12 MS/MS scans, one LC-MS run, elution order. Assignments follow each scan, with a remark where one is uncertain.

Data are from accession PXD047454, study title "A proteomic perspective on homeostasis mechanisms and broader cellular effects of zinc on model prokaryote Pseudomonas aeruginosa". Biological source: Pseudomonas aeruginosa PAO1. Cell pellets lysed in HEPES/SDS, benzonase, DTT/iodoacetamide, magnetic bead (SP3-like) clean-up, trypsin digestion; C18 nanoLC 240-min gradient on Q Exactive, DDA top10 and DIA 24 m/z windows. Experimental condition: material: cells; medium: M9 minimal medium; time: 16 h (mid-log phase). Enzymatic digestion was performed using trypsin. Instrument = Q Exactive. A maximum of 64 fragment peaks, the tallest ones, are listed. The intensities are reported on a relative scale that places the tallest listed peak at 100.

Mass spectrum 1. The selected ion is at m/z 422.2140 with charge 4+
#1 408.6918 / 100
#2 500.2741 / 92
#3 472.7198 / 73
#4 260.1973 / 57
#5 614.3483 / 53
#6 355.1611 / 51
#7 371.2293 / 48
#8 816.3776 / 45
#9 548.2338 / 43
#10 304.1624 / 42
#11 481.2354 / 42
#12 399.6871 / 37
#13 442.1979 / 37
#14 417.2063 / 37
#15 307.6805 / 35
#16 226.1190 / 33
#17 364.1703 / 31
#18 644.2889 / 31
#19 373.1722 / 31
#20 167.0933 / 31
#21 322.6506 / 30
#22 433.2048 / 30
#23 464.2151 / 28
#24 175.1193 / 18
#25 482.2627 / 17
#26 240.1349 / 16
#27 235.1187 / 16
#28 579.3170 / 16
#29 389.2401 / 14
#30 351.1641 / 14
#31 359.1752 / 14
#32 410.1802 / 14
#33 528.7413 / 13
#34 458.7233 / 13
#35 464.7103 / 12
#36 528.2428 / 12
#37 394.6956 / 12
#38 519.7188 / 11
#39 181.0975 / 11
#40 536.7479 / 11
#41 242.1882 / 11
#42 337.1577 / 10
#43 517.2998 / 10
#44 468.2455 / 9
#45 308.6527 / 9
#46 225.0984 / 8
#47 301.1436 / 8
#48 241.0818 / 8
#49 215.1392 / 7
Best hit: GASH(+57.02)PHTAQQPQELK (0.50); or GASHPH(+57.02)TAQQPQELK (0.15); or (+57.02)-GASHPHTAQQPQELK (0.10); or anything else (0.25)
The doubt is over which residue is modified.
What each peak is, assuming the first:
#1 408.6918 / 100 = b8++
#2 500.2741 / 92 = y4-NH3
#3 472.7198 / 73 = b9++
#4 260.1973 / 57 = y2
#5 614.3483 / 53 = y5
#6 355.1611 / 51 = internal PQE
#7 371.2293 / 48 = y3-H2O
#8 816.3776 / 45 = b8
#9 548.2338 / 43 = ?
#10 304.1624 / 42 = ?
#11 481.2354 / 42 = ?
#12 399.6871 / 37 = b8-H2O++
#13 442.1979 / 37 = ?
#14 417.2063 / 37 = ?
#15 307.6805 / 35 = y5++
#16 226.1190 / 33 = internal QP
#17 364.1703 / 31 = b7-H2O++
#18 644.2889 / 31 = b6
#19 373.1722 / 31 = b7++
#20 167.0933 / 31 = ?
#21 322.6506 / 30 = b6++
#22 433.2048 / 30 = b12+++
#23 464.2151 / 28 = b9-NH3++
#24 175.1193 / 18 = ?
#25 482.2627 / 17 = ?
#26 240.1349 / 16 = ?
#27 235.1187 / 16 = internal PH
#28 579.3170 / 16 = ?
#29 389.2401 / 14 = y3
#30 351.1641 / 14 = ?
#31 359.1752 / 14 = ?
#32 410.1802 / 14 = b4
#33 528.7413 / 13 = b10-NH3++ M+1
#34 458.7233 / 13 = ?
#35 464.7103 / 12 = ?
#36 528.2428 / 12 = b10-NH3++
#37 394.6956 / 12 = ?
#38 519.7188 / 11 = ?
#39 181.0975 / 11 = ?
#40 536.7479 / 11 = b10++
#41 242.1882 / 11 = y2-H2O
#42 337.1577 / 10 = ?
#43 517.2998 / 10 = y4
#44 468.2455 / 9 = internal PQEL
#45 308.6527 / 9 = ?
#46 225.0984 / 8 = ?
#47 301.1436 / 8 = ?
#48 241.0818 / 8 = ?
#49 215.1392 / 7 = ?

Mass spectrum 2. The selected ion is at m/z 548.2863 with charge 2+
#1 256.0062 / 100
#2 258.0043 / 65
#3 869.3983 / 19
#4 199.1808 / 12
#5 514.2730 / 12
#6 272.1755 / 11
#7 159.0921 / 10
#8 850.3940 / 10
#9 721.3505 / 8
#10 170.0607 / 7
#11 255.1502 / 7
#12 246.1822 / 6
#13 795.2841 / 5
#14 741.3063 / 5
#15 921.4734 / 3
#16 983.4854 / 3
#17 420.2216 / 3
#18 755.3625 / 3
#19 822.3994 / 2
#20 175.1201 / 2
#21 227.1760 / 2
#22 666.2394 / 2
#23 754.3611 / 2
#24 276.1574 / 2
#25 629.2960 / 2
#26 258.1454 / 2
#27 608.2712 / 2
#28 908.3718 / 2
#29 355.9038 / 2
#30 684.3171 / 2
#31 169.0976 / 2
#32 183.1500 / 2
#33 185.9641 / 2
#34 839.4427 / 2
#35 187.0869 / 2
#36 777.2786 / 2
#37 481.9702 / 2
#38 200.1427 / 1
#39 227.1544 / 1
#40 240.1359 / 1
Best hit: IINAATDEVK with a sodium ion in place of a proton (+21.982 Da); the site is not settled (0.90)
What each peak is:
#1 256.0062 / 100 = ?
#2 258.0043 / 65 = ?
#3 869.3983 / 19 = y8
#4 199.1808 / 12 = a2
#5 514.2730 / 12 = ?
#6 272.1755 / 11 = ?
#7 159.0921 / 10 = ?
#8 850.3940 / 10 = b8
#9 721.3505 / 8 = b7
#10 170.0607 / 7 = ?
#11 255.1502 / 7 = ?
#12 246.1822 / 6 = y2
#13 795.2841 / 5 = ?
#14 741.3063 / 5 = ?
#15 921.4734 / 3 = ?
#16 983.4854 / 3 = ?
#17 420.2216 / 3 = ?
#18 755.3625 / 3 = y7
#19 822.3994 / 2 = a8
#20 175.1201 / 2 = ?
#21 227.1760 / 2 = b2
#22 666.2394 / 2 = ?
#23 754.3611 / 2 = ?
#24 276.1574 / 2 = ?
#25 629.2960 / 2 = ?
#26 258.1454 / 2 = ?
#27 608.2712 / 2 = ?
#28 908.3718 / 2 = ?
#29 355.9038 / 2 = ?
#30 684.3171 / 2 = y6
#31 169.0976 / 2 = ?
#32 183.1500 / 2 = ?
#33 185.9641 / 2 = ?
#34 839.4427 / 2 = ?
#35 187.0869 / 2 = ?
#36 777.2786 / 2 = ?
#37 481.9702 / 2 = ?
#38 200.1427 / 1 = ?
#39 227.1544 / 1 = ?
#40 240.1359 / 1 = ?

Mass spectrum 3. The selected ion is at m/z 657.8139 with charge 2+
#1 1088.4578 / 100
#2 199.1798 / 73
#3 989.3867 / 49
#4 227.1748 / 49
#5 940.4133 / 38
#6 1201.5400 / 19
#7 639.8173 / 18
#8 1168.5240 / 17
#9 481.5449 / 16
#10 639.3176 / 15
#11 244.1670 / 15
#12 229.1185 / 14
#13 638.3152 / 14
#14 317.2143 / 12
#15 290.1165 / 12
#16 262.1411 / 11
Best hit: ILVESC(+57.02)TDIDK plus a sodium ion in place of a proton (+21.982 Da), site not determined (0.90)
What each peak is:
#1 1088.4578 / 100 = y9
#2 199.1798 / 73 = a2
#3 989.3867 / 49 = y8
#4 227.1748 / 49 = b2
#5 940.4133 / 38 = b8
#6 1201.5400 / 19 = y10
#7 639.8173 / 18 = ?
#8 1168.5240 / 17 = b10
#9 481.5449 / 16 = ?
#10 639.3176 / 15 = ?
#11 244.1670 / 15 = ?
#12 229.1185 / 14 = internal DI
#13 638.3152 / 14 = ?
#14 317.2143 / 12 = ?
#15 290.1165 / 12 = ?
#16 262.1411 / 11 = y2

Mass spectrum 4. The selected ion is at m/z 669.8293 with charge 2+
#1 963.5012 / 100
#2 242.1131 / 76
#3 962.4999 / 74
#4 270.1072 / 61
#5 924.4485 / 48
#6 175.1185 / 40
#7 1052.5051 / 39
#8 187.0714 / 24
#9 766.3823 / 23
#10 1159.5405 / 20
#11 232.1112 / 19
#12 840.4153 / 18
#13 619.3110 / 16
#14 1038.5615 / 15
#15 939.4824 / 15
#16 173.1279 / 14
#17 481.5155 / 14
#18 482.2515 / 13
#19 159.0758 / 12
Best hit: DAVQSAFTSAGQR picked at isotope +1 (0.99)
Residues the ladder does not order: D1-A2, S5-A6, T8-Q12
What each peak is:
#1 963.5012 / 100 = ?
#2 242.1131 / 76 = ?
#3 962.4999 / 74 = ?
#4 270.1072 / 61 = ?
#5 924.4485 / 48 = y9
#6 175.1185 / 40 = y1
#7 1052.5051 / 39 = y10
#8 187.0714 / 24 = b2
#9 766.3823 / 23 = y7
#10 1159.5405 / 20 = ?
#11 232.1112 / 19 = ?
#12 840.4153 / 18 = ?
#13 619.3110 / 16 = y6
#14 1038.5615 / 15 = ?
#15 939.4824 / 15 = ?
#16 173.1279 / 14 = ?
#17 481.5155 / 14 = ?
#18 482.2515 / 13 = ?
#19 159.0758 / 12 = a2

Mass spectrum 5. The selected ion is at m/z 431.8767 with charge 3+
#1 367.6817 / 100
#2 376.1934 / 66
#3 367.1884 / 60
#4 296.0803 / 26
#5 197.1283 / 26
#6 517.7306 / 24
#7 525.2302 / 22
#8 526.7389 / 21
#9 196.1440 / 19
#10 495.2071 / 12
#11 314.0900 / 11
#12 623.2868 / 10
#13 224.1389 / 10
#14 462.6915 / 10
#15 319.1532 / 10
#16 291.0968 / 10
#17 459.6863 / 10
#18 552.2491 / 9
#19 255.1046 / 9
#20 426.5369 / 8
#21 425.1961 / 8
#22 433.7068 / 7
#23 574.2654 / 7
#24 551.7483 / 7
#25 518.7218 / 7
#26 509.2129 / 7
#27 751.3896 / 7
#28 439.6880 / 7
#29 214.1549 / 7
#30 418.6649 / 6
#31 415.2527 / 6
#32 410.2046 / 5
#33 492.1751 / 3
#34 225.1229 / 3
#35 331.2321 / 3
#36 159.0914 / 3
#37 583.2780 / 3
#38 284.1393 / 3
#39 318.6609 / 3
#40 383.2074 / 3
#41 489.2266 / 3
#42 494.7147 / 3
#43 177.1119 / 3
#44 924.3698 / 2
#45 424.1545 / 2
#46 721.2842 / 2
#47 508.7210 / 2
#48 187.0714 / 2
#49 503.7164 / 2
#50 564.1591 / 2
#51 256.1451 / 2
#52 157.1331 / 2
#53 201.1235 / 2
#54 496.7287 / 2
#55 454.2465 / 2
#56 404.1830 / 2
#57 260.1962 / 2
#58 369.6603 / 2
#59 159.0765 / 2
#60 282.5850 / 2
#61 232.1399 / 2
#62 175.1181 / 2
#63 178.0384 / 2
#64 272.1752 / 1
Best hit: unknown

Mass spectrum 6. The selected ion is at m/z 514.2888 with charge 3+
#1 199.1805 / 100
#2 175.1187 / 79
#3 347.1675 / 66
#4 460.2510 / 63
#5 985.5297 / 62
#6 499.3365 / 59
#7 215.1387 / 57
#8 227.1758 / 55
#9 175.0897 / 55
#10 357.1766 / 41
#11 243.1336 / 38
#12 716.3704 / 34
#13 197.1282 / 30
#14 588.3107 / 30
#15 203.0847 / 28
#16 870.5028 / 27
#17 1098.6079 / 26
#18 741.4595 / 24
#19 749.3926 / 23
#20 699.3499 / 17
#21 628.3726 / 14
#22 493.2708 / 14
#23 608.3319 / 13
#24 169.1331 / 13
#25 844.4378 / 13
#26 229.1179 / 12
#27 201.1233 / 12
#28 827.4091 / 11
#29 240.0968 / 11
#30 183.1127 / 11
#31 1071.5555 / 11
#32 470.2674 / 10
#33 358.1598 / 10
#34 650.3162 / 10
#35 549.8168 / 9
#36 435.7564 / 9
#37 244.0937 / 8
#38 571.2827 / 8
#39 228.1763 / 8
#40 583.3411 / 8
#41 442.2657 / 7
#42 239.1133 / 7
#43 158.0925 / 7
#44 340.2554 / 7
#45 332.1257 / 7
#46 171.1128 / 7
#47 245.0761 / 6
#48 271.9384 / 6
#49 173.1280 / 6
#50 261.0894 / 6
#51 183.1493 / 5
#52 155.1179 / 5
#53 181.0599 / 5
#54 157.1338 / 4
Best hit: LIIENIQQQIGDR picked at isotope +1 (0.99)
Residues the ladder does not order: G11-D12
What each peak is:
#1 199.1805 / 100 = a2
#2 175.1187 / 79 = y1
#3 347.1675 / 66 = y3
#4 460.2510 / 63 = y4
#5 985.5297 / 62 = ?
#6 499.3365 / 59 = ?
#7 215.1387 / 57 = internal IE-CO
#8 227.1758 / 55 = b2
#9 175.0897 / 55 = ?
#10 357.1766 / 41 = internal IEN
#11 243.1336 / 38 = internal IE
#12 716.3704 / 34 = y6
#13 197.1282 / 30 = ?
#14 588.3107 / 30 = y5
#15 203.0847 / 28 = ?
#16 870.5028 / 27 = ?
#17 1098.6079 / 26 = ?
#18 741.4595 / 24 = ?
#19 749.3926 / 23 = ?
#20 699.3499 / 17 = y6-NH3
#21 628.3726 / 14 = ?
#22 493.2708 / 14 = ?
#23 608.3319 / 13 = ?
#24 169.1331 / 13 = ?
#25 844.4378 / 13 = y7
#26 229.1179 / 12 = ?
#27 201.1233 / 12 = ?
#28 827.4091 / 11 = y7-NH3
#29 240.0968 / 11 = ?
#30 183.1127 / 11 = ?
#31 1071.5555 / 11 = y9
#32 470.2674 / 10 = ?
#33 358.1598 / 10 = ?
#34 650.3162 / 10 = ?
#35 549.8168 / 9 = ?
#36 435.7564 / 9 = ?
#37 244.0937 / 8 = internal EN
#38 571.2827 / 8 = y5-NH3
#39 228.1763 / 8 = b2 M+1
#40 583.3411 / 8 = b5
#41 442.2657 / 7 = ?
#42 239.1133 / 7 = ?
#43 158.0925 / 7 = y1-NH3
#44 340.2554 / 7 = b3
#45 332.1257 / 7 = ?
#46 171.1128 / 7 = internal IG
#47 245.0761 / 6 = ?
#48 271.9384 / 6 = ?
#49 173.1280 / 6 = ?
#50 261.0894 / 6 = ?
#51 183.1493 / 5 = ?
#52 155.1179 / 5 = ?
#53 181.0599 / 5 = ?
#54 157.1338 / 4 = ?

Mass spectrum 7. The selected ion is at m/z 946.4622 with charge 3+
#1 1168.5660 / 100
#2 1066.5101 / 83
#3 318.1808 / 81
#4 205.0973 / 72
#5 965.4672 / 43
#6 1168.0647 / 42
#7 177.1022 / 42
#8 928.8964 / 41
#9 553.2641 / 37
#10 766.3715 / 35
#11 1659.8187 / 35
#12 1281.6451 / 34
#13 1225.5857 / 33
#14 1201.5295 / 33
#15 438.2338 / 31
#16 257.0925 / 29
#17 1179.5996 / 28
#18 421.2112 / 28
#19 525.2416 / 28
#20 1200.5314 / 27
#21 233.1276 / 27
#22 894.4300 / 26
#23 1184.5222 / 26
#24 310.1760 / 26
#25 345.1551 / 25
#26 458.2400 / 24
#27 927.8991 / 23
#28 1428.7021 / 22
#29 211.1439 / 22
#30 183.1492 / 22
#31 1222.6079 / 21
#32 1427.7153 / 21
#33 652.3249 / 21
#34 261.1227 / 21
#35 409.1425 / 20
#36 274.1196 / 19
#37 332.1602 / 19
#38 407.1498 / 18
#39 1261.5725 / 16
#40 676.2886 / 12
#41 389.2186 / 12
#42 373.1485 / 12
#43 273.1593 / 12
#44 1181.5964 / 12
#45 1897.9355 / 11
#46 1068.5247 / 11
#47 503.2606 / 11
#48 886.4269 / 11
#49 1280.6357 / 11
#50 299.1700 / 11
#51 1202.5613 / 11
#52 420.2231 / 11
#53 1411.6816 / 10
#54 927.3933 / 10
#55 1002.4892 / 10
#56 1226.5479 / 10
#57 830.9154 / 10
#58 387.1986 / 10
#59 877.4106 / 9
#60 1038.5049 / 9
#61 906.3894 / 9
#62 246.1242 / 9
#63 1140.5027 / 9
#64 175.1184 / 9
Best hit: GFLANPYASEQPLFTITAQNVDQYK with a sodium ion in place of a proton (+21.982 Da); the site is not settled (0.90)
What each peak is:
#1 1168.5660 / 100 = y20++ M+1
#2 1066.5101 / 83 = y9
#3 318.1808 / 81 = b3
#4 205.0973 / 72 = b2
#5 965.4672 / 43 = y8
#6 1168.0647 / 42 = y20++
#7 177.1022 / 42 = a2
#8 928.8964 / 41 = ?
#9 553.2641 / 37 = y4
#10 766.3715 / 35 = y6
#11 1659.8187 / 35 = ?
#12 1281.6451 / 34 = ?
#13 1225.5857 / 33 = ?
#14 1201.5295 / 33 = b11 M+1
#15 438.2338 / 31 = y3
#16 257.0925 / 29 = ?
#17 1179.5996 / 28 = y10
#18 421.2112 / 28 = y3-NH3
#19 525.2416 / 28 = ?
#20 1200.5314 / 27 = b11
#21 233.1276 / 27 = internal PY-CO
#22 894.4300 / 26 = y7
#23 1184.5222 / 26 = ?
#24 310.1760 / 26 = y2
#25 345.1551 / 25 = ?
#26 458.2400 / 24 = ?
#27 927.8991 / 23 = ?
#28 1428.7021 / 22 = ?
#29 211.1439 / 22 = internal PL
#30 183.1492 / 22 = internal PL-CO
#31 1222.6079 / 21 = ?
#32 1427.7153 / 21 = y12
#33 652.3249 / 21 = y5
#34 261.1227 / 21 = internal PY
#35 409.1425 / 20 = ?
#36 274.1196 / 19 = ?
#37 332.1602 / 19 = internal PYA
#38 407.1498 / 18 = ?
#39 1261.5725 / 16 = ?
#40 676.2886 / 12 = ?
#41 389.2186 / 12 = b4
#42 373.1485 / 12 = ?
#43 273.1593 / 12 = ?
#44 1181.5964 / 12 = ?
#45 1897.9355 / 11 = ?
#46 1068.5247 / 11 = ?
#47 503.2606 / 11 = b5
#48 886.4269 / 11 = ?
#49 1280.6357 / 11 = y11
#50 299.1700 / 11 = internal LAN
#51 1202.5613 / 11 = ?
#52 420.2231 / 11 = y3-H2O
#53 1411.6816 / 10 = ?
#54 927.3933 / 10 = ?
#55 1002.4892 / 10 = y17++
#56 1226.5479 / 10 = ?
#57 830.9154 / 10 = ?
#58 387.1986 / 10 = ?
#59 877.4106 / 9 = y7-NH3
#60 1038.5049 / 9 = ?
#61 906.3894 / 9 = ?
#62 246.1242 / 9 = ?
#63 1140.5027 / 9 = ?
#64 175.1184 / 9 = ?

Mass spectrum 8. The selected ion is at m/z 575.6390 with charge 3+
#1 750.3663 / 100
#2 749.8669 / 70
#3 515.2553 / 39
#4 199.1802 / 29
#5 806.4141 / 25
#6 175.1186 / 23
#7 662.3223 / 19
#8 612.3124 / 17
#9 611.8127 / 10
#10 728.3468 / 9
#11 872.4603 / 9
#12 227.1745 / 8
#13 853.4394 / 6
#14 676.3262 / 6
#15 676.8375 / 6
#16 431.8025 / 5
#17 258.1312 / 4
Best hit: ILFENLTPLFPNER with a sodium ion in place of a proton (+21.982 Da) (unlocalised) (0.90)
What each peak is:
#1 750.3663 / 100 = y12++ M+1
#2 749.8669 / 70 = y12++
#3 515.2553 / 39 = y4
#4 199.1802 / 29 = a2
#5 806.4141 / 25 = y13++
#6 175.1186 / 23 = y1
#7 662.3223 / 19 = y5
#8 612.3124 / 17 = ?
#9 611.8127 / 10 = ?
#10 728.3468 / 9 = ?
#11 872.4603 / 9 = y7
#12 227.1745 / 8 = b2
#13 853.4394 / 6 = b7
#14 676.3262 / 6 = y11++
#15 676.8375 / 6 = ?
#16 431.8025 / 5 = ?
#17 258.1312 / 4 = y4++

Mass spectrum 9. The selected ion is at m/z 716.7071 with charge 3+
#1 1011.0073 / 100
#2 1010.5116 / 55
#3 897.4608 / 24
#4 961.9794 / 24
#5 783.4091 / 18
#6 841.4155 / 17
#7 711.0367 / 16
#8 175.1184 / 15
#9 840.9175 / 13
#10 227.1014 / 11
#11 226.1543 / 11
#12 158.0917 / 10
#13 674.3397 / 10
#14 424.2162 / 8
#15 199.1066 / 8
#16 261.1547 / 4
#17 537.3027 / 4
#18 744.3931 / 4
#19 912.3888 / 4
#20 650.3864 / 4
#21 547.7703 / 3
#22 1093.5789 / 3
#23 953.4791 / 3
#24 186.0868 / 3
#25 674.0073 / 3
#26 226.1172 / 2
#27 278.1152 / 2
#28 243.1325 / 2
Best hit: no reliable match

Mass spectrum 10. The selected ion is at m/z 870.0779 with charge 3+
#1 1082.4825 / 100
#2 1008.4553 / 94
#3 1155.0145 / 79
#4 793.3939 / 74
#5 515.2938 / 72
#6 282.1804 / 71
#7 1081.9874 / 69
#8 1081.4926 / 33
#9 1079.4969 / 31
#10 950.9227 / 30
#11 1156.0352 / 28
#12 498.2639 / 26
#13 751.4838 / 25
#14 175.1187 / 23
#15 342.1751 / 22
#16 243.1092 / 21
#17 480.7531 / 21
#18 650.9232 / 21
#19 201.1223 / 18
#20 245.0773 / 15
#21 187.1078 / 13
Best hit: VSLFFNDSDQLAGLNGDFMPGVSR with a sodium ion in place of a proton (+21.982 Da) (unlocalised) (0.40); or anything else (0.60)
What each peak is:
#1 1082.4825 / 100 = y20++ M+2
#2 1008.4553 / 94 = ?
#3 1155.0145 / 79 = y21++
#4 793.3939 / 74 = y7
#5 515.2938 / 72 = y5
#6 282.1804 / 71 = b3-H2O
#7 1081.9874 / 69 = y20++ M+1
#8 1081.4926 / 33 = y20++
#9 1079.4969 / 31 = y10
#10 950.9227 / 30 = y18++
#11 1156.0352 / 28 = ?
#12 498.2639 / 26 = y5-NH3
#13 751.4838 / 25 = ?
#14 175.1187 / 23 = y1
#15 342.1751 / 22 = internal GLNG
#16 243.1092 / 21 = ?
#17 480.7531 / 21 = ?
#18 650.9232 / 21 = ?
#19 201.1223 / 18 = internal SL
#20 245.0773 / 15 = ?
#21 187.1078 / 13 = b2

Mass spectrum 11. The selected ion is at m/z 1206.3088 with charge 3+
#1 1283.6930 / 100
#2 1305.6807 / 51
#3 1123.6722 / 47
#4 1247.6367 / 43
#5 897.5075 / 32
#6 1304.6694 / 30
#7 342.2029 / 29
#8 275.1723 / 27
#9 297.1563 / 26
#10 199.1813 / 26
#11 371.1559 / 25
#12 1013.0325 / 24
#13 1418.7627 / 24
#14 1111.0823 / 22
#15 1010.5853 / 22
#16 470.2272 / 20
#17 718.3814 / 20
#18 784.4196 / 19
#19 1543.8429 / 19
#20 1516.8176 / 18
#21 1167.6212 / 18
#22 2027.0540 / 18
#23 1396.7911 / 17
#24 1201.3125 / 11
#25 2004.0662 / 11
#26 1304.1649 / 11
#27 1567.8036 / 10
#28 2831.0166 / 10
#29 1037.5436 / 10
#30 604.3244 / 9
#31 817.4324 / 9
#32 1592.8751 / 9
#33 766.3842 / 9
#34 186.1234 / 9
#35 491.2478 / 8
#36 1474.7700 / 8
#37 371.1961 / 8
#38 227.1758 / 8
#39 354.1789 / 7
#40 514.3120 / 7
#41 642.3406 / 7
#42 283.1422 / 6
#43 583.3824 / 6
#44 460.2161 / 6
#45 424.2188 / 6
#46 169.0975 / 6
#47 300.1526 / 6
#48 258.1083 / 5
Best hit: unknown

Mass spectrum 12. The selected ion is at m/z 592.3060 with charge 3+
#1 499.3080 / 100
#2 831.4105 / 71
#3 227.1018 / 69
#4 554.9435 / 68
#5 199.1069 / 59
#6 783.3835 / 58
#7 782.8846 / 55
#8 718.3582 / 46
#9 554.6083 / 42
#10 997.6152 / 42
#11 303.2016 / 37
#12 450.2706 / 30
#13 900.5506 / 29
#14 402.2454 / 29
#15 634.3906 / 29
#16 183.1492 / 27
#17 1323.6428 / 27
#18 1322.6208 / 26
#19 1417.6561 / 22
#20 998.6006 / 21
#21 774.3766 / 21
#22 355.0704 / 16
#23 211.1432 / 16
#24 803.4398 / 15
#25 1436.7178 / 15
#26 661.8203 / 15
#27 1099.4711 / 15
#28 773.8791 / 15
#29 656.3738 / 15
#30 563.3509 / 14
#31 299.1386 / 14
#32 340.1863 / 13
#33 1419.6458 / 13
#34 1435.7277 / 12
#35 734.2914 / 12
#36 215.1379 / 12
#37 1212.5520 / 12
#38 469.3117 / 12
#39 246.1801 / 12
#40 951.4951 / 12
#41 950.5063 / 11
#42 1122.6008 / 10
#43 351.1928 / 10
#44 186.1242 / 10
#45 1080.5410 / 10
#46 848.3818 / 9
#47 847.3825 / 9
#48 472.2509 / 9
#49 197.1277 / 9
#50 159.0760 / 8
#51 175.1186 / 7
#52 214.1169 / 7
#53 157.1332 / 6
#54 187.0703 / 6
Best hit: LPELNEEFFALFGVK with a sodium ion in place of a proton (+21.982 Da); the site is not settled (0.90)
What each peak is:
#1 499.3080 / 100 = ?
#2 831.4105 / 71 = y14++
#3 227.1018 / 69 = ?
#4 554.9435 / 68 = y14+++ M+1
#5 199.1069 / 59 = ?
#6 783.3835 / 58 = y13++ M+1
#7 782.8846 / 55 = y13++
#8 718.3582 / 46 = y12++
#9 554.6083 / 42 = y14+++
#10 997.6152 / 42 = ?
#11 303.2016 / 37 = y3
#12 450.2706 / 30 = y4
#13 900.5506 / 29 = ?
#14 402.2454 / 29 = ?
#15 634.3906 / 29 = y6
#16 183.1492 / 27 = a2
#17 1323.6428 / 27 = ?
#18 1322.6208 / 26 = ?
#19 1417.6561 / 22 = ?
#20 998.6006 / 21 = ?
#21 774.3766 / 21 = y13-NH3++
#22 355.0704 / 16 = ?
#23 211.1432 / 16 = b2
#24 803.4398 / 15 = ?
#25 1436.7178 / 15 = ?
#26 661.8203 / 15 = y11++
#27 1099.4711 / 15 = ?
#28 773.8791 / 15 = y13-H2O++
#29 656.3738 / 15 = ?
#30 563.3509 / 14 = y5
#31 299.1386 / 14 = ?
#32 340.1863 / 13 = b3
#33 1419.6458 / 13 = ?
#34 1435.7277 / 12 = y12
#35 734.2914 / 12 = internal PELNE(+21.98)E
#36 215.1379 / 12 = ?
#37 1212.5520 / 12 = b10
#38 469.3117 / 12 = ?
#39 246.1801 / 12 = y2
#40 951.4951 / 12 = ?
#41 950.5063 / 11 = ?
#42 1122.6008 / 10 = ?
#43 351.1928 / 10 = ?
#44 186.1242 / 10 = ?
#45 1080.5410 / 10 = ?
#46 848.3818 / 9 = b7 M+1
#47 847.3825 / 9 = b7
#48 472.2509 / 9 = ?
#49 197.1277 / 9 = ?
#50 159.0760 / 8 = ?
#51 175.1186 / 7 = ?
#52 214.1169 / 7 = ?
#53 157.1332 / 6 = ?
#54 187.0703 / 6 = ?